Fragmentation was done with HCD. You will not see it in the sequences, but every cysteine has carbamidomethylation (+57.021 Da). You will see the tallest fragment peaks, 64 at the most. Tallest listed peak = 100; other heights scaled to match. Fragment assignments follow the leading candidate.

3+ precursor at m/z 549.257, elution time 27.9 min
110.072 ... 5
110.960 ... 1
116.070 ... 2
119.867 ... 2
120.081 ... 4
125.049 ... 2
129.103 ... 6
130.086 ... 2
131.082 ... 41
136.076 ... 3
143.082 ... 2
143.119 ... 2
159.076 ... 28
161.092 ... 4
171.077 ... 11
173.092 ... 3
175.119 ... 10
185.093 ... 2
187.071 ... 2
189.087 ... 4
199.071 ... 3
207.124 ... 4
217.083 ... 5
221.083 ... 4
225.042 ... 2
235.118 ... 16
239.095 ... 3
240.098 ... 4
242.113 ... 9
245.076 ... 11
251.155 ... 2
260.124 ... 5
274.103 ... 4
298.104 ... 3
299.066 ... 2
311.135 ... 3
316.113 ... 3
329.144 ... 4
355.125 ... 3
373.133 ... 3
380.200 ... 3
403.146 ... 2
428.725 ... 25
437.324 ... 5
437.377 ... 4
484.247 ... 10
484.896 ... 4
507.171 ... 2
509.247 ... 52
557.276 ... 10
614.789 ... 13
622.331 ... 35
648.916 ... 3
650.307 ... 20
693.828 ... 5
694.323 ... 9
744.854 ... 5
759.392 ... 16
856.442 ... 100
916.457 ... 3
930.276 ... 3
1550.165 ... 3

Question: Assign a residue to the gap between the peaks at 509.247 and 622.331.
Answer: The gap amounts to 113.084; the matching residue is leucine or isoleucine (L/I) at residue mass 113.084.

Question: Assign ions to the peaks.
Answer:
y1+ +R 175.119
y4+ +GNY 509.247
y5+ +I 622.331
y6+ +H 759.392
y6++ 380.200
y7+ +P 856.442
y7++ 428.725
y9++ +EQ 557.276
y10++ +D 614.789
y11++ +A 650.307
y12++ +S 693.828
b2+ +SA 159.076
b3+ +T 260.124
b3-H2O+ 242.113
b4-H2O+ 329.144
a2+ 131.082
int(TS-CO) 161.092
int(TS-H2O) 171.077
int(AT) 173.092
int(AD) 187.071
int(TS) 189.087
int(PH-CO) 207.124
int(DE-CO) 217.083
int(PH) 235.118
int(DE) 245.076
int(SAD) 274.103
int(ADE-H2O) 298.104
int(ADE) 316.113
int(DEQ-H2O) 355.125
int(DEQ) 373.133
int(SADE) 403.146
immonium H 110.072
immonium Y 136.076

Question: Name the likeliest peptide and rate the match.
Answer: SATSADEQPHIGNYR
Certainty: 99%

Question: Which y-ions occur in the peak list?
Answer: y1, y4, y5, y6, y7, y9, y10, y11 and y12.

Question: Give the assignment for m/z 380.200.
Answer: At m/z 380.200 the ion is y6++, which denotes the last 6 residues (HIGNYR), charge 2+.

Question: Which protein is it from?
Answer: Serine/threonine-protein kinase MARK2 (MARK2, Q7KZI7), residues 40 to 54.

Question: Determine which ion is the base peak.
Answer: That's y7+ at m/z 856.442, in other words the last 7 residues (PHIGNYR), charge 1+.